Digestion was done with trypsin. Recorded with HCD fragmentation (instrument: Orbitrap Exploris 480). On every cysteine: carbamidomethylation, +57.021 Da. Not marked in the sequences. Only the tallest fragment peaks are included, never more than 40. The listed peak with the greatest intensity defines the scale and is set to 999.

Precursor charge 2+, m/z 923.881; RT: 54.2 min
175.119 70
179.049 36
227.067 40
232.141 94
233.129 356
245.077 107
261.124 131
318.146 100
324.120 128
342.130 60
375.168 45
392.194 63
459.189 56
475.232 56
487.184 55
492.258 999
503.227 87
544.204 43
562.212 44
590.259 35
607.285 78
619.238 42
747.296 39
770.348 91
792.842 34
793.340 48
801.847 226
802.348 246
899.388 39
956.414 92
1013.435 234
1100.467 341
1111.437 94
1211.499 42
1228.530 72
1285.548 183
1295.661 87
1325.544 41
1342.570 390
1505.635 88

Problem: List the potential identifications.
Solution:
  EDPYGGQSGGEYDPYGR (near certain, 99%)

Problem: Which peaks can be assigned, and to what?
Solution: 175.119: y1, 227.067: b2-18, 232.141: y2, 233.129: int PY-28, 245.077: b2, 261.124: int PY, 318.146: int PYG, 324.120: b3-18, 342.130: b3, 375.168: int PYGG, 475.232: y4-17, 487.184: b4-18, 492.258: y4, 503.227: int PYGGQ, 544.204: b5-18, 562.212: b5, 590.259: y5-17, 607.285: y5, 619.238: b6, 747.296: b7, 770.348: y6, 792.842: y15-18(2+), 793.340: y15-17(2+), 801.847: y15(2+), 802.348: y15(2+) iso1, 899.388: y7, 956.414: y8, 1013.435: y9, 1100.467: y10, 1211.499: y11-17, 1228.530: y11, 1285.548: y12, 1325.544: y13-17, 1342.570: y13, 1505.635: y14

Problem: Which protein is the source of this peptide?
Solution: Hemolin (A0A8R2R804), residues 943 to 959 (shared; other genes: 9).

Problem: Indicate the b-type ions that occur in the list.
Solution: b2, b3, b5, b6 and b7.